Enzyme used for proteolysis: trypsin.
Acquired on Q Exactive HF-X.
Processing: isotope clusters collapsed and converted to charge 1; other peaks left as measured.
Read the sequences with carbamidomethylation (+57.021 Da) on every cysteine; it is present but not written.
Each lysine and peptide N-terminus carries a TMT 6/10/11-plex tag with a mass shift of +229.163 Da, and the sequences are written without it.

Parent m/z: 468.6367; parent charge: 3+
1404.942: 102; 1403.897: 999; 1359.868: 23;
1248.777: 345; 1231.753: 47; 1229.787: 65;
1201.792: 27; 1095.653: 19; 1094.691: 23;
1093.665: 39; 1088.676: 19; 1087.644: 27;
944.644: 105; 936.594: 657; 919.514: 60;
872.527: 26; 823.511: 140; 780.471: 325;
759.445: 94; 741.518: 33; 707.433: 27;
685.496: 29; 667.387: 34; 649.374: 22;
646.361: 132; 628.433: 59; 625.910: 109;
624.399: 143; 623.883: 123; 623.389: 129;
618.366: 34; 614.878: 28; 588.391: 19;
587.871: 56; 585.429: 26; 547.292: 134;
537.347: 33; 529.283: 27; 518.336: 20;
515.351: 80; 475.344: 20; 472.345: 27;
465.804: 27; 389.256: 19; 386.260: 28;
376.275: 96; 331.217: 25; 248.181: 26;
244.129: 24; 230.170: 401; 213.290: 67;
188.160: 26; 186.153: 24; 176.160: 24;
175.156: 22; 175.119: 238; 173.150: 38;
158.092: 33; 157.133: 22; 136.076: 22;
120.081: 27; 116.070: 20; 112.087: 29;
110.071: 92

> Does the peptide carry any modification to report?
None.

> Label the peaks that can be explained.
y1 at 175.12; y6 at 944.64; y7++ at 537.35; b1 at 331.22; b3 at 547.29; b4 at 646.36; b5 at 759.45; b6 at 872.53; b7 at 1229.79; y1-NH3 at 158.09; y2-NH3 at 515.35; y3-NH3 at 628.43; y4-NH3 at 741.52; b3-H2O at 529.28; a4 at 618.37; a7 at 1201.79; precursor at 1403.90; immonium R-NH3 at 112.09; whole tag at 230.17

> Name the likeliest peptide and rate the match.
  TESVLIKR 99%

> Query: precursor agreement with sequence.
Using the theoretical m/z of 468.6377, one obtains an error of -2.2 ppm.